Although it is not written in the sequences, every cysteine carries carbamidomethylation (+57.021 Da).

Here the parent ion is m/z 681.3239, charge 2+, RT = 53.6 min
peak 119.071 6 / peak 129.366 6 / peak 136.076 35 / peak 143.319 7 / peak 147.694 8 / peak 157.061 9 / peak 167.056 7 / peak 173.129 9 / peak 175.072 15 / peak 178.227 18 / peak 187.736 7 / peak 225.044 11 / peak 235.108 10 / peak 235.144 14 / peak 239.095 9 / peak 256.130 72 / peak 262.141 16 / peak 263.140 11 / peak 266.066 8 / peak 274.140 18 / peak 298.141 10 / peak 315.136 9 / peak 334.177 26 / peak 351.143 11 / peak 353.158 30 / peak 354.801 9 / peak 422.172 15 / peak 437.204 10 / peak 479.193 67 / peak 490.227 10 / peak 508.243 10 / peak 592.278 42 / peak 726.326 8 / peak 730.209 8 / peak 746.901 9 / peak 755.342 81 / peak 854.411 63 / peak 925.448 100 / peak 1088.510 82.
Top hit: SSVYAVYLGCDK (prob. 99%)
PTMs: only the fixed ones
Chemical formula: C60H92N14O20S
Calculated mass: 1360.6333 Da
Precursor error: -0.0 ppm
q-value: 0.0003
Source protein: Helicase SKI2W, putative (PBANKA_0811100, A0A509AIE8)
Taxon: Plasmodium berghei
Residues whose order the peaks leave open: D11-K12
Interpreted peaks:
136.076 → imm. Y
157.061 → b2-H2O
175.072 → b2
235.108 → internal YA
235.144 → internal VY-CO
256.130 → b3-H2O
262.141 → y2
263.140 → internal VY
274.140 → b3
334.177 → internal VYA
422.172 → y3
437.204 → b4
479.193 → y4
490.227 → b5-H2O
508.243 → b5
592.278 → y5
755.342 → y6
854.411 → y7
925.448 → y8
1088.510 → y9

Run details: Sample organism: Plasmodium berghei ANKA. Experimental condition: strain: ANKA. Protein cleavage by trypsin. Tandem mass spectra were obtained on Orbitrap Fusion Lumos.